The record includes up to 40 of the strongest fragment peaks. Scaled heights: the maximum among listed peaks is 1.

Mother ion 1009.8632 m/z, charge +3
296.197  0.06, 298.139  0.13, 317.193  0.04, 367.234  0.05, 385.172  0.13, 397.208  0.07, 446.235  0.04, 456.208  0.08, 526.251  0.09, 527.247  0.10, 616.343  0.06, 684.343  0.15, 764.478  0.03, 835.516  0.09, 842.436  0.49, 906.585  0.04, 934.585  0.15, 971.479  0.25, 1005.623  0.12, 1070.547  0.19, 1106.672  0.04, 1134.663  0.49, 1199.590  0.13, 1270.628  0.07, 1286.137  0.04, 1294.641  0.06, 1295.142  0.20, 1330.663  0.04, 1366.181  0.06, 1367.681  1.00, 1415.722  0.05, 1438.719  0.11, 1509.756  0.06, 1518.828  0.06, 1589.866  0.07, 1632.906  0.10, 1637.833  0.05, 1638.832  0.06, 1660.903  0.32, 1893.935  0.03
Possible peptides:
  VLRPAQVAVAEPTGEAAPAEVEPEAVEAAR	confident, 99%
Modifications: none; Precursor error: +0.2 ppm; Intensity explained: 88%; Bond coverage: 16 of 29; Protein match: Protein GrpE (grpE, Q0RBC3); Residues: 171-200; Measured neutral mass: 3026.568 Da
Fragment assignments: y3 317.19; y4 446.24; y6 616.34; y8 842.44; y9 971.48; y10 1070.55; y11 1199.59; y12 1270.63; y13 1367.68; y13 2+ 684.34; y14 1438.72; y15 1509.76; y19 1893.94; b7 764.48; b8 835.52; b9 934.59; b10 1005.62; b11 1134.66; b15 1518.83; b16 1589.87; b17 1660.90; a9 906.59; a11 1106.67; a17 1632.91; internal AEP 298.14; internal EPTG 385.17; internal VAEP 397.21; internal PTGEA 456.21; internal PAEVE 526.25; internal PTGEAA 527.25

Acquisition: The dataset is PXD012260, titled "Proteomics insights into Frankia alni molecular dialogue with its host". The sample material stems from Frankia alni ACN14a. Conditions of this sample: strain: ACN14a. Proteins were subjected to digestion with trypsin. Data were collected on Q Exactive.